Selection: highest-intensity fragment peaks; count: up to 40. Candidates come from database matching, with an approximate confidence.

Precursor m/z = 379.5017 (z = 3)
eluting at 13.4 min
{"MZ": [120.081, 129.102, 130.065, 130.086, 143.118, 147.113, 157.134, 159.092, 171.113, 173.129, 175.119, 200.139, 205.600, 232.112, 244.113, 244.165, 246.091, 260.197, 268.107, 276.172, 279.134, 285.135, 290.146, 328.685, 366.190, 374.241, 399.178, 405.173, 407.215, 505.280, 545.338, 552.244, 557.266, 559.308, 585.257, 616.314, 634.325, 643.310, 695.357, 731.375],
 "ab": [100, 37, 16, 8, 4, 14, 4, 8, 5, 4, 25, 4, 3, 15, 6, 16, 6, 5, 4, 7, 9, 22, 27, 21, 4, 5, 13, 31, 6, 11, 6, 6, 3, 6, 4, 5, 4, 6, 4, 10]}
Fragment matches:
mz,ion
175.119,y1 +R
290.146,y2 +D
405.173,y3 +D
552.244,y4 +F
285.135,b2 +FH
399.178,b3 +N
585.257,b4 +W
557.266,a4
120.081,immonium F
159.092,immonium W
Sequences that fit:
- FHNWFDDR (secure, 99%)
Mods: none
Elemental formula: C53H65N15O14
Calculated monoisotopic mass: 1135.4835 Da
Error: -0.2 ppm
Explained intensity: 49%
Stretches of unproven order: F1-H2
Likely also present: FKMPEMNIK/3 at m/z 379.86, with y1 147.113, y2 260.197, b2 276.172, y3 374.241, b3 407.215, y4 505.280, y5 634.325, y6 731.375

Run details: Experimental condition: strain: H9c2. The digesting enzyme was trypsin. Fragmentation technique: HCD.